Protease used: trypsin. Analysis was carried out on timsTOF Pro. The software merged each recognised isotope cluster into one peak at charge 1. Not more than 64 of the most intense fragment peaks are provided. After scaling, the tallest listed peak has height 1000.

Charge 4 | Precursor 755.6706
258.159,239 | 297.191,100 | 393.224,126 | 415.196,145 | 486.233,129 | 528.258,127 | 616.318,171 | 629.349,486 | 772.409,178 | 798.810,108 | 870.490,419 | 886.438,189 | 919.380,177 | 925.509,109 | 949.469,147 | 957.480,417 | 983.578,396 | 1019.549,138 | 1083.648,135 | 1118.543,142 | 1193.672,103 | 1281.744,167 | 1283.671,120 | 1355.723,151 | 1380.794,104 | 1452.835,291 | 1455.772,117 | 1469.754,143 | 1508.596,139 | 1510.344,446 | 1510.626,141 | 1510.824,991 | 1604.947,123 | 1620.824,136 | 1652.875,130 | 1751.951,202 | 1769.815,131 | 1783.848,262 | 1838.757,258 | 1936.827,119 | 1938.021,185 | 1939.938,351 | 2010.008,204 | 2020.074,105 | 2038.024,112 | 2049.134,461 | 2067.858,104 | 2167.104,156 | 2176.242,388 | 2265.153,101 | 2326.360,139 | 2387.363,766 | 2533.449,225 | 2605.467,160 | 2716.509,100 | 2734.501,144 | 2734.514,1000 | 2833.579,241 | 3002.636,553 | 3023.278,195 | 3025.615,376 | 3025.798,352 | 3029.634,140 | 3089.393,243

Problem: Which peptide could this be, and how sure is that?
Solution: WVEAFPLKPYTHVAVAQVLLQHVFAR [99%]

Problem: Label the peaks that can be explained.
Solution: 393.22 = y3, 629.35 = y5, 870.49 = y7, 983.58 = y8, 1281.74 = y11, 2049.13 = y18, 2387.36 = y21, 2605.47 = y23, 2734.51 = y24, 2833.58 = y25, 415.20 = b3, 486.23 = b4, 1469.75 = b12, 1938.02 = b17, 925.51 = b24 3+, 1193.67 = y10-NH3, 2716.51 = y24-H2O, 2020.07 = b18-NH3, 258.16 = a2

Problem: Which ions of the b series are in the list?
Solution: b3, b4, b12, b17 and b24.

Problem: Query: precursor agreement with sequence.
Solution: The m/z should be 755.6722 in theory, so the error is -2.1 ppm.